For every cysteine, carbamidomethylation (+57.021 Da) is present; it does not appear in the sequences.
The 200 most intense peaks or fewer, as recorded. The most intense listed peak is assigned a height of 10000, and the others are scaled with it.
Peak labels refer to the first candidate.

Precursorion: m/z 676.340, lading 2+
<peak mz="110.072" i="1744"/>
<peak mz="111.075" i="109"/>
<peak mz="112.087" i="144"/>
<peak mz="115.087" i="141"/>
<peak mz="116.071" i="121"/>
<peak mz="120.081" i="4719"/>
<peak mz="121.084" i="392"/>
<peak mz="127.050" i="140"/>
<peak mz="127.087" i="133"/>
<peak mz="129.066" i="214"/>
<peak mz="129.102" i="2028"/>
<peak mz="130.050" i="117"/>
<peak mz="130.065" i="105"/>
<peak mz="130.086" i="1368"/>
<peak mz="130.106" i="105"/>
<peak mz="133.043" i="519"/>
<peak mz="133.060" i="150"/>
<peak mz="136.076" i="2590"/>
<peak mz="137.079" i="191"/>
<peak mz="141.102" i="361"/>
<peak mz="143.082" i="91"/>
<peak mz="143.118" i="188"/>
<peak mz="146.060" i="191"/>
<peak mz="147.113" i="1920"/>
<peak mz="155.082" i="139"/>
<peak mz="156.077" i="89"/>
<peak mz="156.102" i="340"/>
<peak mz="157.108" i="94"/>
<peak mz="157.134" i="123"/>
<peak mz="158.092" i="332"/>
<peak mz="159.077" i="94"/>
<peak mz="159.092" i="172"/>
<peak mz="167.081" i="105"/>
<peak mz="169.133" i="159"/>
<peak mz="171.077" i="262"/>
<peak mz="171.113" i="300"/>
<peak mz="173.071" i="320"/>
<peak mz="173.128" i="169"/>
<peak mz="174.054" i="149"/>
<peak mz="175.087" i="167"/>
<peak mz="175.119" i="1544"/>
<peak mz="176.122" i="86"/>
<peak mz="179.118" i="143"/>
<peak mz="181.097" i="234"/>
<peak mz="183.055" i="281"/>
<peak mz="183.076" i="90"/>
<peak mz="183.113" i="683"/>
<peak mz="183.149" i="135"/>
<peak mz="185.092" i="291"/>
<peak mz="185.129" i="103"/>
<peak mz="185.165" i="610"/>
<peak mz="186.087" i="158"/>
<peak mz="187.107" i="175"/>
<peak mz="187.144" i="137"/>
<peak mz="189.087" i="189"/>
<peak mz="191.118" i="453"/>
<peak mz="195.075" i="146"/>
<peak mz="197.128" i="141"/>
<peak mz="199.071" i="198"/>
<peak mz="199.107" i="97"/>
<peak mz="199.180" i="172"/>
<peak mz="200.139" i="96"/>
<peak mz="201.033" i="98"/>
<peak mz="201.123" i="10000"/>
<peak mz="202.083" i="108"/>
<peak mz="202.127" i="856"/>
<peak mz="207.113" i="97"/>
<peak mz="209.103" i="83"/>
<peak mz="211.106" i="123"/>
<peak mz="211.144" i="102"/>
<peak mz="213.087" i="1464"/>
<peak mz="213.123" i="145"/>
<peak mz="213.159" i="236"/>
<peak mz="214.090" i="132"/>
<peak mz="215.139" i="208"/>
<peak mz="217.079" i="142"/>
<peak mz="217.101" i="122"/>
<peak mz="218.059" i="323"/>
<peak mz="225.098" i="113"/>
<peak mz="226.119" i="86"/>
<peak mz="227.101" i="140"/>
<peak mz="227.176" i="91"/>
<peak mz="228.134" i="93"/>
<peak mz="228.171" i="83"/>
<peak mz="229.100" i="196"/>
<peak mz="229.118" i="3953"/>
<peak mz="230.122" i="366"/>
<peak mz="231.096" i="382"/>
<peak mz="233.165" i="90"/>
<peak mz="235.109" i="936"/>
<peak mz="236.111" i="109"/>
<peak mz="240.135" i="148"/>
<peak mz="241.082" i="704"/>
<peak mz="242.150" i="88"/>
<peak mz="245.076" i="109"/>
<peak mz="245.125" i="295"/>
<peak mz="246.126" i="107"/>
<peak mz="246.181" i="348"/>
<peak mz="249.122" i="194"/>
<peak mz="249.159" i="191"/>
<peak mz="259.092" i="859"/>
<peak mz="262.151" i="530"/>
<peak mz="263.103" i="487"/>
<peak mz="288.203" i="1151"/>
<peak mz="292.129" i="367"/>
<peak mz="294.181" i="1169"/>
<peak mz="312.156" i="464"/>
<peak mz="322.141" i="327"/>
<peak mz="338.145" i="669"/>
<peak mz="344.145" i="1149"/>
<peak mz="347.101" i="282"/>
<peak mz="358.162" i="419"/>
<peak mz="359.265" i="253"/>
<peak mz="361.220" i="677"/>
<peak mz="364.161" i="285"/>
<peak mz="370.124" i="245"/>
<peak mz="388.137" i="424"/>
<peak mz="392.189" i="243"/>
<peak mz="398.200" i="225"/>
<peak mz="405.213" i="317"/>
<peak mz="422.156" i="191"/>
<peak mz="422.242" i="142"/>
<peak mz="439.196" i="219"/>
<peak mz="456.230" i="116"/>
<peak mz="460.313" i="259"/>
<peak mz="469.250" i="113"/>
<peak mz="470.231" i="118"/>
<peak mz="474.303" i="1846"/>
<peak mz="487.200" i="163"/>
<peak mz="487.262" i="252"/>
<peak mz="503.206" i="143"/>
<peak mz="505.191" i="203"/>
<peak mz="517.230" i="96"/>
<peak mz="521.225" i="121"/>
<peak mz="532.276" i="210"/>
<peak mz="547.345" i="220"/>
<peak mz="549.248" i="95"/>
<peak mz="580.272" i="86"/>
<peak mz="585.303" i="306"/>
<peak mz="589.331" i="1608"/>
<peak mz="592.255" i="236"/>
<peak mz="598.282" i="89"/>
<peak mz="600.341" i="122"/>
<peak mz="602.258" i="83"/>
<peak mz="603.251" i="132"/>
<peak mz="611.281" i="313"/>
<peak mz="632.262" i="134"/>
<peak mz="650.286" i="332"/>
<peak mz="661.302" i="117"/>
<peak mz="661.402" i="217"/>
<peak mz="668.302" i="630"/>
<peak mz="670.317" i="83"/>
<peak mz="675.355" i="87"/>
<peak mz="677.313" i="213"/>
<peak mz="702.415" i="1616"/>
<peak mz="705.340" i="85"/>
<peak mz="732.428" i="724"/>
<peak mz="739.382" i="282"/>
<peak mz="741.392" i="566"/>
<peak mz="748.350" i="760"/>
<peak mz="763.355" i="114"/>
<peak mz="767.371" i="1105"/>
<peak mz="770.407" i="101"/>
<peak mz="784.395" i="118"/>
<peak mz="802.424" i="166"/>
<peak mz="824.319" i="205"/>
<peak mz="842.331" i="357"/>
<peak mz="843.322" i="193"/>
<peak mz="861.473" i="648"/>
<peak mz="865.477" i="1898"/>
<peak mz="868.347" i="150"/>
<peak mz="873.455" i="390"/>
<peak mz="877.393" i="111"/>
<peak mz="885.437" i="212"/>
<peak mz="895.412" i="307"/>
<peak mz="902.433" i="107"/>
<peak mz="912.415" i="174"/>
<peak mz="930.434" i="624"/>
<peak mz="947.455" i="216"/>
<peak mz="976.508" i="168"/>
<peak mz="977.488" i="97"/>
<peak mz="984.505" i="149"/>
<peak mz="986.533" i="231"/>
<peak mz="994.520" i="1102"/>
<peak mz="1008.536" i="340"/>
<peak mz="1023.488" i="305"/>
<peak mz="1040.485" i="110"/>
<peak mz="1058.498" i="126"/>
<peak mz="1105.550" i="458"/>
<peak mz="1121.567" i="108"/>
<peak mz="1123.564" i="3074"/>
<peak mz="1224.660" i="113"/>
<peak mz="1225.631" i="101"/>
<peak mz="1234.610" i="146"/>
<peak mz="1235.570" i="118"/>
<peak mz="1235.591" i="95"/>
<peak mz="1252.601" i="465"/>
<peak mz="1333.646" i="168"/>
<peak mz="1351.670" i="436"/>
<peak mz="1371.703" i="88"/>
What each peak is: 175.12 = y1 +R, 262.15 = y2 +S, 361.22 = y3 +V, 474.30 = y4 +I, 589.33 = y5 +D, 702.42 = y6 +L, 865.48 = y7 +Y, 994.52 = y8 +E, 1123.56 = y9 +E, 1252.60 = y10 +E, 229.12 = b2 +VE, 358.16 = b3 +E, 487.20 = b4 +E, 763.36 = b6 +YL, 157.11 = y1-H2O, 158.09 = y1-NH3, 245.13 = y2-NH3, 976.51 = y8-H2O, 977.49 = y8-NH3, 1105.55 = y9-H2O, 1235.57 = y10-NH3, 211.11 = b2-H2O, 632.26 = b5-H2O, 201.12 = a2, 1351.67 = parent, 185.17 = internal IV-CO, 187.11 = internal VS, 213.16 = internal IV, 231.10 = internal EE-CO, 241.08 = internal EE-H2O, 259.09 = internal EE, 370.12 = internal EEE-H2O, 388.14 = internal EEE, 422.16 = internal EEY, 521.23 = internal EYLD, 112.09 = Imm-R-NH3, 136.08 = Imm-Y, 137.08 = Imm-Y M+1, 176.12 = y1 M+1, 202.13 = a2 M+1, 230.12 = b2 M+1, 246.13 = y2-NH3 M+1
Possible identities: {"VEEEYLDIVSR": "almost certain"}
Monoisotopic mass: 1350.6667 Da | Backbone bonds with an ion: 10 of 10 | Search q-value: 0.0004 | Observed mass: 1350.665 Da

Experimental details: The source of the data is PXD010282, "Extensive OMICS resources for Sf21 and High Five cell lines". Organisms in this study: Spodoptera frugiperda and Trichoplusia ni. Sample details: strain: Sf21; material: cells; extract: tryptic peptides, high pH reversed-phase prefractionated; method: MaxQuant Andromeda peak list, HCD FTMS. Proteolysis was carried out with trypsin. The peak lists were processed by MaxQuant, which moves fragments of known charge to their 1+ m/z.